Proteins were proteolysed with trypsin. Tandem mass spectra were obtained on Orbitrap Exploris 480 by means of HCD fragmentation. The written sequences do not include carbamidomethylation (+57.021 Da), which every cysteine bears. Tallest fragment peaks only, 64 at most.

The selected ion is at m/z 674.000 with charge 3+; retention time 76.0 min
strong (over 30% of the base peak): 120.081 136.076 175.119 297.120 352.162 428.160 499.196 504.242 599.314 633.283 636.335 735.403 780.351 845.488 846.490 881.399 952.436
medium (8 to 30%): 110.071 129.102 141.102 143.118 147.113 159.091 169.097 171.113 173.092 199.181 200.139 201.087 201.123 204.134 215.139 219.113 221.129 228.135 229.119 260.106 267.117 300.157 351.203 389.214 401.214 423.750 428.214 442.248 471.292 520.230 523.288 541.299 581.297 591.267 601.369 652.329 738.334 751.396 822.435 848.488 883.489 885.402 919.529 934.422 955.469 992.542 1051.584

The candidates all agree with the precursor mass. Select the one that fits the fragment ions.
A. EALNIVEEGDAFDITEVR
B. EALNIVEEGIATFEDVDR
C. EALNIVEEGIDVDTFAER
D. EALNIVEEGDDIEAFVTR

Answer: B (EALNIVEEGIATFEDVDR). Count of matched b and y ions: 5 for A, 11 for B, 7 for C and 5 for D.

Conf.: 0.99
Explained peaks:
| m/z | ion |
|---|---|
| 120.081 | imm F |
| 173.092 | a2 |
| 175.119 | y1 |
| 201.087 | b2 |
| 300.157 | int(EGI) |
| 389.214 | y3 |
| 428.214 | b4 |
| 504.242 | y4 |
| 523.288 | b5-H2O |
| 541.299 | b5 |
| 633.283 | y5 |
| 751.396 | b7-H2O |
| 780.351 | y6 |
| 881.399 | y7 |
| 934.422 | y8-H2O |
| 952.436 | y8 |
| 955.469 | b9 |